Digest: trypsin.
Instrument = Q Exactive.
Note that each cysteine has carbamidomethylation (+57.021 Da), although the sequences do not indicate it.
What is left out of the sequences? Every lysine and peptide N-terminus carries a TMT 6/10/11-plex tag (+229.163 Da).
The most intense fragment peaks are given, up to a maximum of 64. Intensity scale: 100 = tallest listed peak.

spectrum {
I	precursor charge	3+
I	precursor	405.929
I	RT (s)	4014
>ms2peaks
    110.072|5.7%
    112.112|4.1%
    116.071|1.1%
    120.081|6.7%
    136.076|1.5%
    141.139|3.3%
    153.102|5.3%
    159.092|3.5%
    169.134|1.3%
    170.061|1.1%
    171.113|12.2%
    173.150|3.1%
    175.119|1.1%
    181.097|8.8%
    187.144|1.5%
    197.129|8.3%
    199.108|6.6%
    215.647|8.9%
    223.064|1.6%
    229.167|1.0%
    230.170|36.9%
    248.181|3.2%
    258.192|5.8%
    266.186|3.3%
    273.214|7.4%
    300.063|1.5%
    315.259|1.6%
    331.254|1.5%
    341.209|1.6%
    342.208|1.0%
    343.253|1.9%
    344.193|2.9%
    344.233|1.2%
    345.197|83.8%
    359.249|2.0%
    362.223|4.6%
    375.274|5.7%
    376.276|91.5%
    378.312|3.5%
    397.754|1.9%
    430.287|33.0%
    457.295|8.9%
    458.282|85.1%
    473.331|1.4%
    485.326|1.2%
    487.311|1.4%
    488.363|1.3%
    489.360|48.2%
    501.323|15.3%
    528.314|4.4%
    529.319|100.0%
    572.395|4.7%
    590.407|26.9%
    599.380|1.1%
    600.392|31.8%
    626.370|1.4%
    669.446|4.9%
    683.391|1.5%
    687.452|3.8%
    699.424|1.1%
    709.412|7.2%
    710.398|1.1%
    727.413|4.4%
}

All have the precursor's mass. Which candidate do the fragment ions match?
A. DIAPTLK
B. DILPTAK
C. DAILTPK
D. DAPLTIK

Option: A; peptide: DIAPTLK. Looking at matched b and y ions, we get 10 for A, 3 for B, 6 for C and 6 for D.

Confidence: high
Fragment assignments: PT-CO internal 171.113 | PT-H2O internal 181.097 | PT internal 199.108 | intact tag 230.170 | y4^2+ 344.233 | b1 345.197 | y1-NH3 359.249 | y1 376.276 | a2 430.287 | b2 458.282 | y2 489.360 | a3 501.323 | b3 529.319 | y3-H2O 572.395 | y3 590.407 | b4 626.370 | y4-H2O 669.446 | y4 687.452 | a5 699.424 | b5-H2O 709.412 | b5 727.413